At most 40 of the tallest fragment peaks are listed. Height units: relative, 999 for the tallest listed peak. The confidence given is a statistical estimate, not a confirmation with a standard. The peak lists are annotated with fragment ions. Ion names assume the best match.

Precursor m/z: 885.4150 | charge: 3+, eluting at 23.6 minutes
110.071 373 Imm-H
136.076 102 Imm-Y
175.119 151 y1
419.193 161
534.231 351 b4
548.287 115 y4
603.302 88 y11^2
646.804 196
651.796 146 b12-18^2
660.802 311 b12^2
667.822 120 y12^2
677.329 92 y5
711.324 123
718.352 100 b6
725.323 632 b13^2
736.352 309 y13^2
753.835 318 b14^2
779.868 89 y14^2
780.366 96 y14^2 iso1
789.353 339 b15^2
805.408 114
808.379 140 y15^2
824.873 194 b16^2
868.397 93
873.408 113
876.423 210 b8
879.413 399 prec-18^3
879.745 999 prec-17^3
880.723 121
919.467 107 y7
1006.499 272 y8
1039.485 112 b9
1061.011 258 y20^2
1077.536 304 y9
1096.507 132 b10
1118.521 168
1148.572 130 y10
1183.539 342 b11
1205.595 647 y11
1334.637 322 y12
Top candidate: RFDDALSAYGSHEGAASNKEEMLR - 0.99
Calculated monoisotopic mass: 2653.2191 Da; Mass error: +1.5 ppm; Matched intensity: 88%; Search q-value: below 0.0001; Protein: von Willebrand factor type A (Amuc_1777, B2UMN9); Position in protein: 498-521; Organism: Akkermansia muciniphila; Neutral mass: 2653.223 Da; Residues whose order the peaks leave open: R1-D4, A5-L6, S7-A8, N18-K19, E21-L23

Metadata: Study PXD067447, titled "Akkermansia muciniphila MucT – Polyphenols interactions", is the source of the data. Material from Akkermansia muciniphila ATCC BAA-835 was analysed. Conditions of this sample: strain: MucT (ATCC BAA-835); material: cells; medium: basal medium; treatment: vehicle control; time: 12 h. Peptides were generated by digestion with trypsin. Run on Orbitrap Exploris 480, fragmented with HCD.